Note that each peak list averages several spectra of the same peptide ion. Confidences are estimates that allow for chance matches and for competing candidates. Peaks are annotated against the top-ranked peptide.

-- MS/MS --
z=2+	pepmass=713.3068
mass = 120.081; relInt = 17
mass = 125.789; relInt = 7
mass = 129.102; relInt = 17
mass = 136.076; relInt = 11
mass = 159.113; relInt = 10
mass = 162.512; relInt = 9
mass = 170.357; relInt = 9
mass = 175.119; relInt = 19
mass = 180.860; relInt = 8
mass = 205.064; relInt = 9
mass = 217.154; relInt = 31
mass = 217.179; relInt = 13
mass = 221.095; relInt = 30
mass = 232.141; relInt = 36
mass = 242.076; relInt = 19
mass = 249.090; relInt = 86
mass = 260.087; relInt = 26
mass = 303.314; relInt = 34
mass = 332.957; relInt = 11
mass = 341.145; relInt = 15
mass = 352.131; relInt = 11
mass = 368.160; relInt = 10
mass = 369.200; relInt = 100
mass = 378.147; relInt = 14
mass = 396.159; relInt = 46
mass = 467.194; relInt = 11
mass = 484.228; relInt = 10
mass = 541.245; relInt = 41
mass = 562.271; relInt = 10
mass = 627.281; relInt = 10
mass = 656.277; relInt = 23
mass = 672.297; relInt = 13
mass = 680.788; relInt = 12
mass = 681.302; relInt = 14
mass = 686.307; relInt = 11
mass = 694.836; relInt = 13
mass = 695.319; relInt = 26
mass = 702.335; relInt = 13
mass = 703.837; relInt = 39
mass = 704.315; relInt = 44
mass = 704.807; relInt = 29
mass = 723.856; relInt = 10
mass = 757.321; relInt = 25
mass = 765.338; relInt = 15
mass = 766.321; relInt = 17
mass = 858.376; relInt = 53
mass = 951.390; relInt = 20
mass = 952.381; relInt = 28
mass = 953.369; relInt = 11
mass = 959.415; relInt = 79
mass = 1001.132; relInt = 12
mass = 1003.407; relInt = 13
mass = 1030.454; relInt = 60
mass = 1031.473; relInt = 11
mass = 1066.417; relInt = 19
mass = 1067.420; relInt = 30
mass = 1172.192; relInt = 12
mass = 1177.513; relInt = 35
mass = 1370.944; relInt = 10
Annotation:
120.081	immonium F
175.119	y1
221.095	a2
232.141	y2
249.090	b2
368.160	a3
369.200	y3
378.147	b3-H2O
396.159	b3
467.194	b4
484.228	y4
541.245	y5
656.277	y6
681.302	precursor-CH4SO(2+)
757.321	y7
858.376	y8
959.415	y9
1030.454	y10
1031.473	y10 iso1
1177.513	y11
Likeliest peptide: M[Oxidation]TFATTTDGN[Deamidated]HGR
Assignment confidence: 99%
Molecular formula: C57H88N18O23S | Calculated monoisotopic mass: 1424.5990 Da | Explained intensity: 52% | Bonds covered: 11 of 12 | Protein's organism: Escherichia coli | Order taken from the database: M1-T2

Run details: This sample is of Escherichia coli origin. Ion dissociation was performed by HCD.